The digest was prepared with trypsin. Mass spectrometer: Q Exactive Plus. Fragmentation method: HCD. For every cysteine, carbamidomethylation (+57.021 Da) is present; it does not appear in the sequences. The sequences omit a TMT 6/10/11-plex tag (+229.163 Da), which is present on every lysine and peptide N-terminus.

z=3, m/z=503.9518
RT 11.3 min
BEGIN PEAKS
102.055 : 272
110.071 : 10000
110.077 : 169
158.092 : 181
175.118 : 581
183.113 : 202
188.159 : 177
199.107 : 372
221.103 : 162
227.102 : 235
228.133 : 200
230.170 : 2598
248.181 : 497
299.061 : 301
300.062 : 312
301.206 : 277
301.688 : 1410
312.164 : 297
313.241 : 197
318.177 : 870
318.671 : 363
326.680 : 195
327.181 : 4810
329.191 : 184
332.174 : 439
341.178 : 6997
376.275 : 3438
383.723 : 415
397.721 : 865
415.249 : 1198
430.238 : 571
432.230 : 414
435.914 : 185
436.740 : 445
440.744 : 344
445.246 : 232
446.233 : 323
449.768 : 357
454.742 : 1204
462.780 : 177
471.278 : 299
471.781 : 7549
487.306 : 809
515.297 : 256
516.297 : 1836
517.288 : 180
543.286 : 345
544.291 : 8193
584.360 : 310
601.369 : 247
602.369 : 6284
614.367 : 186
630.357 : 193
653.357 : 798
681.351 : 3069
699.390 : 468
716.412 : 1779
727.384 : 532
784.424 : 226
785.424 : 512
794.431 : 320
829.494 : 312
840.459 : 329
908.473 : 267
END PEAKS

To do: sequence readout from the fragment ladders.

Precursor (3+) at m/z 503.9518: neutral mass 1508.834 Da.

y series from the C-terminal end, starting value H2O + H+ (19.018):
y1 376.275: +357.257 = K(+229.16)
y3 602.369: +226.094 = perhaps E + P (order unknown)
y4 716.412: +114.043 = N
y5 829.494: +113.082 = L/I
Last y ion to MH+: 680.35 = a stretch of undetermined residues

b ladder (N-terminus first), start = proton (1.007):
b1 301.206: +300.199 = A with the terminal +229.16
b2 415.249: +114.043 = N
b3 544.291: +129.042 = E
b4 681.351: +137.060 = H
b5 794.431: +113.080 = L/I
b6 908.473: +114.042 = N
Final b -> MH+ less water: 583.36 = a stretch of undetermined residues

These steps get as far as ANEHLN(226.094 Da)K, leaving the gaps open. Each L may be isoleucine.

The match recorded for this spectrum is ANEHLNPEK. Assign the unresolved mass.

PE weighs 226.095, for the gap of 226.094.
The peptide's calculated mass is 1508.835 Da.

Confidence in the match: 99%
Peak annotations: 102.055 is E immonium; 110.071 is H immonium; 199.107 is int. PE-CO; 227.102 is int. PE; 228.133 is int. LN; 230.170 is whole tag; 301.206 is b1+; 301.688 is y3++; 332.174 is b4-H2O++; 341.178 is b4++; 376.275 is y1+; 397.721 is b5++; 415.249 is b2+; 446.233 is b6-NH3++; 454.742 is b6++; 487.306 is y2-H2O+; 516.297 is a3+; 544.291 is b3+; 584.360 is y3-H2O+; 602.369 is y3+; 653.357 is a4+; 681.351 is b4+; 699.390 is y4-NH3+; 716.412 is y4+; 794.431 is b5+; 829.494 is y5+; 908.473 is b6+